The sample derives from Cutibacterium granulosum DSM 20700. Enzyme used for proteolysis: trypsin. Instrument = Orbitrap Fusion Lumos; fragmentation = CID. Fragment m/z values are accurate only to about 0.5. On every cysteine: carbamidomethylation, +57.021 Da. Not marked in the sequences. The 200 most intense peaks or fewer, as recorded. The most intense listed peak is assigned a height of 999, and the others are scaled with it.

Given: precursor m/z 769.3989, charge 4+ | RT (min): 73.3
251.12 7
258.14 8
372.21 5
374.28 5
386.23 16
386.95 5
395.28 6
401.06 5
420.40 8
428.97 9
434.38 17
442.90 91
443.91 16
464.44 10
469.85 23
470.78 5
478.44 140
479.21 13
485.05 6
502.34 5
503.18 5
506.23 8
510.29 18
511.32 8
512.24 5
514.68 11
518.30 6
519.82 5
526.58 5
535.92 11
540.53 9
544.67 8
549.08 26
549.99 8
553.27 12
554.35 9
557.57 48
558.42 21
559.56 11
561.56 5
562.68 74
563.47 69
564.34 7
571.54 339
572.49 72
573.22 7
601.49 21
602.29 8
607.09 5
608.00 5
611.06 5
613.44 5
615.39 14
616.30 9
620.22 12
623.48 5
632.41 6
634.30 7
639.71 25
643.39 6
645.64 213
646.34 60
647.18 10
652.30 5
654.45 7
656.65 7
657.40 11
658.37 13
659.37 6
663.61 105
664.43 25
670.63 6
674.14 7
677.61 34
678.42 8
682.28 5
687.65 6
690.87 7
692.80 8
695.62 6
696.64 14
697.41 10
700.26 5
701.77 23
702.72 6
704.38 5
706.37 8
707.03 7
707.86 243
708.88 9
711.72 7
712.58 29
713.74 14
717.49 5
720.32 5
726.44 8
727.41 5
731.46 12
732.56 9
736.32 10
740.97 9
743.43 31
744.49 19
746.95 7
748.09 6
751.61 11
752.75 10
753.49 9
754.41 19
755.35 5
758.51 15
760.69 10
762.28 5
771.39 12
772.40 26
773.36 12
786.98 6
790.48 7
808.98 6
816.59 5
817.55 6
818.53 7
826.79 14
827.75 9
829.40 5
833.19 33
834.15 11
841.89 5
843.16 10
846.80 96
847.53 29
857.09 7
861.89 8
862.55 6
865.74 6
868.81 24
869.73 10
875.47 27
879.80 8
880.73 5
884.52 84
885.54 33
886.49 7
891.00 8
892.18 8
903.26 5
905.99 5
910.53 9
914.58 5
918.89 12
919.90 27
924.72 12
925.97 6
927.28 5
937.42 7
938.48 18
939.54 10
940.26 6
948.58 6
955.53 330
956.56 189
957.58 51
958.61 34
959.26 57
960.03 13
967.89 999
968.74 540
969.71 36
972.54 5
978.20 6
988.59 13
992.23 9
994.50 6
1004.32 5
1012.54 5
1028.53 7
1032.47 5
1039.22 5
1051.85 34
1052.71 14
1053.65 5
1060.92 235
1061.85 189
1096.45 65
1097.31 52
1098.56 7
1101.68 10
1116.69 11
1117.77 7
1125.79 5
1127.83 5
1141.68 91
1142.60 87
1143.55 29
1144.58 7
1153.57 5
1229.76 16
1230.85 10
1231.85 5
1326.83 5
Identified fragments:
mz,ion
712.58,y14++
833.19,y16++
868.81,y17++
645.64,y19+++
1060.92,y20++
707.86,y20+++
1096.45,y21++
884.52,b8
442.90,b8++
955.53,b9
478.44,b9++
1141.68,b10
571.54,b10++
743.43,a7
967.89,y19++ or b28+++
885.54,b8 iso1
956.56,b9 iso1
Suggested sequence: HLGSDFNLAWPTAQIAVMGADGAVNILHR
Posterior probability: 90%
Formula: C137H212N40O39S | Theoretical neutral mass: 3073.5556 Da | Measured neutral mass: 3073.566 Da | Residues whose order the peaks leave open: H1-L8, P11-T12, Q14-I15, A16-R29